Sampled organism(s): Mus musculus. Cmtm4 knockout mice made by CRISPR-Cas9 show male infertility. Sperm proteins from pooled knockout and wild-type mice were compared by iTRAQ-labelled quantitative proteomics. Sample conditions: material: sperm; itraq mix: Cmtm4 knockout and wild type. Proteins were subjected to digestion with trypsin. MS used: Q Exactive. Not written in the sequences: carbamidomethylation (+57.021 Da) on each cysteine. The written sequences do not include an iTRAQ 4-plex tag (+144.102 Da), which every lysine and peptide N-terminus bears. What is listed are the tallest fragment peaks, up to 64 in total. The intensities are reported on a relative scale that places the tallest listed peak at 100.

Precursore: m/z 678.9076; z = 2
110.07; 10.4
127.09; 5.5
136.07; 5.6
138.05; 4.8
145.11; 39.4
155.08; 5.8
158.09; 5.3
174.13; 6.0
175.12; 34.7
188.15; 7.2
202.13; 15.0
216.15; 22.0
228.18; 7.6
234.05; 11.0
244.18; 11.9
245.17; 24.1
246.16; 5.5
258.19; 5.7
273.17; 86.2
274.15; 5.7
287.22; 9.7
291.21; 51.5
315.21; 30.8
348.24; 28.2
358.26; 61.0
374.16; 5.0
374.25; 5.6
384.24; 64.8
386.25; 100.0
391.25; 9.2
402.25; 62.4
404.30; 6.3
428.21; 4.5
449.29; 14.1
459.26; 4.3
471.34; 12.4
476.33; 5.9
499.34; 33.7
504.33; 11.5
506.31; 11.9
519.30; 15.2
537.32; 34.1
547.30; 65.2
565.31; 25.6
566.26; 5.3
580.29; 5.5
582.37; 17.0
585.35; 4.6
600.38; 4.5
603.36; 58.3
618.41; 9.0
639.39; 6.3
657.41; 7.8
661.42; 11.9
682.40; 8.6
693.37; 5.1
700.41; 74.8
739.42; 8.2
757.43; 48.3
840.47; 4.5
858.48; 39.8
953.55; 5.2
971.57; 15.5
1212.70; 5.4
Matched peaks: 291.21 = y1 +K; 348.24 = y2 +G; 449.29 = y3 +T; 506.31 = y4 +G; 603.36 = y5 +P; 700.41 = y6 +P; 757.43 = y7 +G; 858.48 = y8 +T; 971.57 = y9 +L; 202.13 = b1 +G; 273.17 = b2 +A; 386.25 = b3 +I; 499.34 = b4 +L; 600.38 = b5 +T; 657.41 = b6 +G; 585.35 = y5-H2O; 682.40 = y6-H2O; 739.42 = y7-H2O; 840.47 = y8-H2O; 953.55 = y9-H2O; 582.37 = b5-H2O; 639.39 = b6-H2O; 174.13 = a1; 245.17 = a2; 358.26 = a3; 471.34 = a4; 127.09 = internal-GP-CO; 155.08 = internal-GP; 145.11 = intact tag
Call: GAILTGPPGTGK
Confidence in the match: 99%
Runners-up: none in contention
Precursor error: -0.7 ppm; Explained intensity: 60%; Backbone bonds with an ion: 11 of 11; Protein: Mitochondrial inner membrane m-AAA protease component AFG3L2 (Afg3l2, Q8JZQ2); Species: Mus musculus; Stretches of unproven order: none